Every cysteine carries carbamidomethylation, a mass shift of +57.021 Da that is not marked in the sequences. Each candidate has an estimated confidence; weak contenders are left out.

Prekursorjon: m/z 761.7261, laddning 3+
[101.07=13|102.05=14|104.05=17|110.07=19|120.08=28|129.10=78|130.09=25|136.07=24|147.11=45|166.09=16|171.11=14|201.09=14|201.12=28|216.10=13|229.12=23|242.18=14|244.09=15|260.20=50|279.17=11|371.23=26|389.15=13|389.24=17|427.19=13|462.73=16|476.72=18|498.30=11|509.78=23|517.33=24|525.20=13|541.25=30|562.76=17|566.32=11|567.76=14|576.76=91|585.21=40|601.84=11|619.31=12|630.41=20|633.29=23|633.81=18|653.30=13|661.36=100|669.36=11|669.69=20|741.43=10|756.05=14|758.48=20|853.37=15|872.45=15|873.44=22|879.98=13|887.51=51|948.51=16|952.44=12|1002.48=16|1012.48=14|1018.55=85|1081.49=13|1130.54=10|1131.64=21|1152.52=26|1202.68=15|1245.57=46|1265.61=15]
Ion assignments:
Q immonium	101.07
E immonium	102.05
M immonium	104.05
H immonium	110.07
y_1-H2O	129.10
y_1-NH3	130.09
y_1	147.11
internal-AE	201.09
internal-EV-CO	201.12
internal-N[+0.9840]Q-CO	216.10
internal-EV	229.12
y_2-H2O	242.18
internal-N[+0.9840]Q	244.09
y_2	260.20
y_3-H2O	371.23
internal-MEQ	389.15
y_3	389.24
b_8++	427.19
b_9++	476.72
y_8++	509.78
y_4	517.33
b_5	525.20
b_10++	541.25
y_9++	566.32
b_11-H2O++	567.76
b_11++	576.76
y_10++	601.84
y_5	630.41
b_6	653.30
parent-NH3+++	756.05
y_6	758.48
b_8	853.37
y_15++	879.98
y_7	887.51
y_16++	948.51
b_9	952.44
b_18++	1012.48
y_8	1018.55
b_10	1081.49
y_9	1131.64
b_11	1152.52
y_10	1202.68
b_12	1265.61
First choice: SGN[+0.9840]QHKAEVEAIMEQLKELK
Estimated probability: 0.60
Other contenders: SGNQ[+0.9840]HKAEVEAIMEQLKELK - 0.40
Protein match: Outer dense fiber protein 2 (ODF2, Q5BJF6); Position in protein: 373-392; Species: Homo sapiens; Precursor neutral mass: 2282.156 Da

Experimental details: Origin (species): Homo sapiens. Sample conditions: material: ejaculated spermatozoa. The sample was digested using trypsin. Fragmentation was done with HCD.